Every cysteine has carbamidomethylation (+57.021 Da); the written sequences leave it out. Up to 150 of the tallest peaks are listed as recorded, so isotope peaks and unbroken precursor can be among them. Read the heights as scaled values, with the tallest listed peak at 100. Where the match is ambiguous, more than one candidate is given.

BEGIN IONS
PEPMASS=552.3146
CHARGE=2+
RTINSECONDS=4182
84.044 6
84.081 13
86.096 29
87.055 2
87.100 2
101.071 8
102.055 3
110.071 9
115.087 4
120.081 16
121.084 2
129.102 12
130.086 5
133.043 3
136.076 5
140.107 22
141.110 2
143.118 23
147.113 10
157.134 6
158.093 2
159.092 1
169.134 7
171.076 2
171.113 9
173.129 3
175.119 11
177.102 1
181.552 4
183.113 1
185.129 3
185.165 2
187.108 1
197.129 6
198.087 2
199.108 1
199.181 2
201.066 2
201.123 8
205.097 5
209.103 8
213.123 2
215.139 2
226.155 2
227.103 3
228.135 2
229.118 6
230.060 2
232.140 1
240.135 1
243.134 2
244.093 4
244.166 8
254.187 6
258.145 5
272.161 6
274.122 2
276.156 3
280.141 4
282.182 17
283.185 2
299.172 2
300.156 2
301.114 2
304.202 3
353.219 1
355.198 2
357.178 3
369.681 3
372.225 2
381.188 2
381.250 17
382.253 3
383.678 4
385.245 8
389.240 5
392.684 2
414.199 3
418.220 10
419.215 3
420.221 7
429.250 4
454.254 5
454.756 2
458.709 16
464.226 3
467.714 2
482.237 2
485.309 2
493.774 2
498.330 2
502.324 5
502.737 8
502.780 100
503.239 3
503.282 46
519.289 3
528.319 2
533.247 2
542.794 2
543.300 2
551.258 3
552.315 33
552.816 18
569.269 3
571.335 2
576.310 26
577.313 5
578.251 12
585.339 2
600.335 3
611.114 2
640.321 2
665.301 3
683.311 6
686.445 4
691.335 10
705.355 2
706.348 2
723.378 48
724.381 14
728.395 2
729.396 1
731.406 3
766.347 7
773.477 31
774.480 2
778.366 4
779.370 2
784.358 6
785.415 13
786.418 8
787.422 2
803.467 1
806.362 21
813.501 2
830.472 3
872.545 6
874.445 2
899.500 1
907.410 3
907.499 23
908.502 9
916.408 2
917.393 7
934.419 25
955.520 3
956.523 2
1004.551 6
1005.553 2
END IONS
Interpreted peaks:
175.119  y1 +R
232.140  y2 +G
420.221  y4 +ST
519.289  y5 +V
576.310  y6 +G
723.378  y7 +F
907.499  y8 +K(prop)
454.254  y8++
1004.551  y9 +P
502.780  y9++
197.129  b2 +VP
381.250  b3 +K(prop)
528.319  b4 +F
585.339  b5 +G
158.093  y1-NH3
706.348  y7-NH3
493.774  y9-H2O++
169.134  a2
552.315  parent++
429.250  int. PK(prop)F
120.081  F immonium
121.084  F immonium isotope
382.253  b3 isotope
454.756  y8++ isotope
503.282  y9++ isotope
552.816  parent++ isotope
577.313  y6 isotope
724.381  y7 isotope
908.502  y8 isotope
1005.553  y9 isotope
Putative IDs:
#1 VPK(prop)FGVSTGR [0.90]
Monoisotopic mass: 1102.6135 Da
Precursor mass error: +1.0 ppm
Matched intensity: 41%
Bonds covered: 8 of 9
Protein's organism: Homo sapiens
Observed mass: 1102.615 Da

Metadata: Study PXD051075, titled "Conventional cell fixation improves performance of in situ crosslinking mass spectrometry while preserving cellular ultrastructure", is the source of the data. Species in the dataset: Escherichia coli and Homo sapiens. Sample details: strain: A549; material: cells; treatment: 4% formaldehyde fixation; dose: 1 mM labeling reagent; time: 30 min labeling; medium: Ham's F-12K with 10% FBS. Proteolytic enzyme: trypsin. Recorded with HCD fragmentation (instrument: Orbitrap Eclipse).